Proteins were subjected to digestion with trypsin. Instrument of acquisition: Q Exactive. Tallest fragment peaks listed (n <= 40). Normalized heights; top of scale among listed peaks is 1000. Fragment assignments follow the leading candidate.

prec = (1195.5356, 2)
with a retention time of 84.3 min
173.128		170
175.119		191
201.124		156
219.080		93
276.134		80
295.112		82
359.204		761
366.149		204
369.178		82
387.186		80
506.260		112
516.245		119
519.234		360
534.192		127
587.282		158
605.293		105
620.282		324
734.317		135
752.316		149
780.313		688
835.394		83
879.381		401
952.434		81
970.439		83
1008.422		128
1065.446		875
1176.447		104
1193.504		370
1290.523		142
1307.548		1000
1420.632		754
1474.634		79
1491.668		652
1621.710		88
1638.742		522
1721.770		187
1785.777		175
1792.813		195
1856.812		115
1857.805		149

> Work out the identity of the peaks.
| m/z | ion |
|---|---|
| 175.119 | y1 +R |
| 359.204 | y3 +PS |
| 519.234 | y4 +C[Carbamidomethyl] |
| 620.282 | y5 +T |
| 780.313 | y6 +C[Carbamidomethyl] |
| 879.381 | y7 +V |
| 1008.422 | y8 +E |
| 1065.446 | y9 +G |
| 1193.504 | y10 +Q |
| 1307.548 | y11 +N |
| 1420.632 | y12 +L |
| 1491.668 | y13 +A |
| 1638.742 | y14 +F |
| 1785.777 | y15 +M[Oxidation] |
| 1856.812 | y16 +A |
| 201.124 | b2 +SL |
| 387.186 | b4 +EG |
| 605.293 | b6 +FA |
| 970.439 | b9 +M[Oxidation]FA |
| 1290.523 | y11-NH3 |
| 1474.634 | y13-NH3 |
| 1621.710 | y14-NH3 |
| 1721.770 | y15-CH4SO |
| 1792.813 | y16-CH4SO |
| 369.178 | b4-H2O |
| 516.245 | b5-H2O |
| 587.282 | b6-H2O |
| 734.317 | b7-H2O |
| 835.394 | b8-CH4SO |
| 173.128 | a2 |
| 219.080 | int AM[Oxidation] |
| 276.134 | int GFA |
| 295.112 | int M[Oxidation]F |
| 366.149 | int FAM[Oxidation] |
| 1857.805 | y16+i |

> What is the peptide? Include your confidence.
1. SLEGFAM[Oxidation]FALNQGEVC[Carbamidomethyl]TC[Carbamidomethyl]PSR | secure, 99%

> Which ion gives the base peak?
For m/z 1307.548, the assignment is y11: the last 11 residues (NQGEVCTCPSR), charge 1+.

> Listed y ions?
y1, y3, y4, y5, y6, y7, y8, y9, y10, y11, y12, y13, y14, y15 and y16.

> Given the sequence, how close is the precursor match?
By calculation the m/z is 1195.5323, which means an error of +2.7 ppm.